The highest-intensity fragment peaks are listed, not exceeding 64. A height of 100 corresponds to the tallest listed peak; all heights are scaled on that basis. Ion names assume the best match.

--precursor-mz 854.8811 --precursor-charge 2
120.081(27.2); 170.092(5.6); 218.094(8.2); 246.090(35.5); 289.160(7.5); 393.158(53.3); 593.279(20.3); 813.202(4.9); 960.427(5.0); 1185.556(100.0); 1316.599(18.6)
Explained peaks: 1185.556 y(11)+; 393.158 b(3)+; 246.090 b(2)+; 120.081 Imm-F; 593.279 y(11)++; 1316.599 y(12)+; 218.094 a(2)+; 289.160 y(2)+
Proposed sequence: NMFMPGAQQTQADNR
Reliability: strong, 90%
PTMs: none | Chemical formula: C69H109N23O24S2 | Monoisotopic mass: 1707.7457 Da | Explained intensity: 95% | Species: Saccharomyces cerevisiae | Observed mass: 1707.748 Da

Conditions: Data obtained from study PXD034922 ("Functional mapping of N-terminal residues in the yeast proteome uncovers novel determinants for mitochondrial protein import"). The analysed material came from Saccharomyces cerevisiae. The sample: strain: BY4741; material: cells; genotype: NAT3-protein A tagged; treatment: bait Nat3p (NatB); extract: IgG affinity purification of translating ribosomes (sel-TRAP). Enzyme: trypsin. Spectra were acquired by HCD fragmentation; the instrument was Q Exactive.